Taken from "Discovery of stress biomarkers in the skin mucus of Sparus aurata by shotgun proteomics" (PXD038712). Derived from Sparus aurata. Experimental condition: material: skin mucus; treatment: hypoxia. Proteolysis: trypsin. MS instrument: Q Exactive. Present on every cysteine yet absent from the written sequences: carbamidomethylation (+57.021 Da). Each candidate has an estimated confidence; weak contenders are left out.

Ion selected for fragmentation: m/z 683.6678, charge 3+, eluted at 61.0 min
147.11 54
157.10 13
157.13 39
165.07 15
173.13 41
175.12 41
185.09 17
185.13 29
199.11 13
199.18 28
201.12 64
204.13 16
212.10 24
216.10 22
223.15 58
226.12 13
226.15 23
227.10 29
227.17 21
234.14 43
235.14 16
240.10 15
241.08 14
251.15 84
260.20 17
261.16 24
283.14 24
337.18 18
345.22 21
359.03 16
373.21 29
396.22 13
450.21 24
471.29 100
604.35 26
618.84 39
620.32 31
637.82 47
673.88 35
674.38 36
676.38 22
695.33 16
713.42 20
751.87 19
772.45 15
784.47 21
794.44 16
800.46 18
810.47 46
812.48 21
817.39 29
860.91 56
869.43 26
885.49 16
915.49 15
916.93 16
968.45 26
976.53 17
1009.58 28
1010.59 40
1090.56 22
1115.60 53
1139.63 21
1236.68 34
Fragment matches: 147.11 (y1) | 173.13 (a2) | 201.12 (b2) | 234.14 (y2) | 637.82 (y11++) | 695.33 (y12++) | 751.87 (y13++) | 817.39 (y14++) | 860.91 (y15++) | 968.45 (y17++)
Possible peptides:
1) LSQSMLDLREPSQSQDSK (very strong)
Calculated monoisotopic mass: 2047.9844 Da | Precursor error: -1.4 ppm | Matched intensity: 21% | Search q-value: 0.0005